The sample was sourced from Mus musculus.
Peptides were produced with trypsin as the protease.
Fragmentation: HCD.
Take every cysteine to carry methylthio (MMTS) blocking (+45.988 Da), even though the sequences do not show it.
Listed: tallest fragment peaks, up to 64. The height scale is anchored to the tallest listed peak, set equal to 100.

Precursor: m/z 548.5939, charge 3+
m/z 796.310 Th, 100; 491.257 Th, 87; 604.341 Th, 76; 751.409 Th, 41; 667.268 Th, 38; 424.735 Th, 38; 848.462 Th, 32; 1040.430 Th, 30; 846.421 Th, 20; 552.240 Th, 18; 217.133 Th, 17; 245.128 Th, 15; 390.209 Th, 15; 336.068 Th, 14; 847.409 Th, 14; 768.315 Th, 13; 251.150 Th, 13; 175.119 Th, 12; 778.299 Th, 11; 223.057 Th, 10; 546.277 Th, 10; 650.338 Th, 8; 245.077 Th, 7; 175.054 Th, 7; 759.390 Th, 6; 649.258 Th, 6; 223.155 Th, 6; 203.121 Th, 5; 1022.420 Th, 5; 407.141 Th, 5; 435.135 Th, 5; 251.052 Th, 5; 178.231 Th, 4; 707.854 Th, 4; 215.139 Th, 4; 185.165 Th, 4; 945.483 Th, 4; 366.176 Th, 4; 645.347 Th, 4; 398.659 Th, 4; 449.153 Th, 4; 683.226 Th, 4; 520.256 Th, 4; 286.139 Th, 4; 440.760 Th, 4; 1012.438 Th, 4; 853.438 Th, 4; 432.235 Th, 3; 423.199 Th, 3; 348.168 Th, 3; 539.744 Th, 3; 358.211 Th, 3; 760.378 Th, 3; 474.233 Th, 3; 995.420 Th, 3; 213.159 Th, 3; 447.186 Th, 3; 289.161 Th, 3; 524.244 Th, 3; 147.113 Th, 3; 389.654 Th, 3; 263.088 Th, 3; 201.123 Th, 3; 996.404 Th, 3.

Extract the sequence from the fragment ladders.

The precursor m/z of 548.5939 at charge 3+ translates to a neutral mass of 1642.760 Da.

y ions in order from the C-terminus, measured from water plus a proton (19.018):
y1 175.119: +156.101 = R
y2 289.161: +114.042 = N
y3 390.209: +101.048 = T
y4 491.257: +101.048 = T
y5 604.341: +113.084 = L/I
y6 751.409: +147.068 = F
y7 848.462: +97.053 = P
Step from the final y ion to the whole peptide (MH+): 795.31 = a gap of unknown composition

For the b series, read from the N-terminus and start from a proton (1.007):
b2 251.150: +250.143 = possibly H + L/I (order not shown)
b3 366.176: +115.026 = D
b4 423.199: +57.023 = G
b5 552.240: +129.041 = E
b6 667.268: +115.028 = D
b7 796.310: +129.042 = E
b9 1040.430: +244.120 = possibly F + P, or L/I + M (order not shown)

Together the steps give {250.143}DGEDEPFLTTNR, with each open stretch written as its mass. I and L are not distinguished.

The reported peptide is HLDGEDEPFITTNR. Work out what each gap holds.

HL weighs 250.143, for the gap of 250.143.
Calculated mass 1642.759 Da; observed 1642.760 Da.

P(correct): 99%
Interpreted peaks: b7 = 796.310, y4 = 491.257, y5 = 604.341, y6 = 751.409, b6 = 667.268, y7++ = 424.735, y7 = 848.462, b9 = 1040.430, b5 = 552.240, internal PF-CO = 217.133, internal PF = 245.128, y3 = 390.209, a7 = 768.315, b2 = 251.150, y1 = 175.119, b7-H2O = 778.299, internal ED = 245.077, b6-H2O = 649.258, a2 = 223.155, b9-H2O = 1022.420, internal IT = 215.139, b3 = 366.176, b7++ = 398.659, internal LDG = 286.139, a9 = 1012.438, b4 = 423.199, b3-H2O = 348.168, internal PFI = 358.211, y4-NH3 = 474.233, b8++ = 447.186, y2 = 289.161, a5 = 524.244, b7-H2O++ = 389.654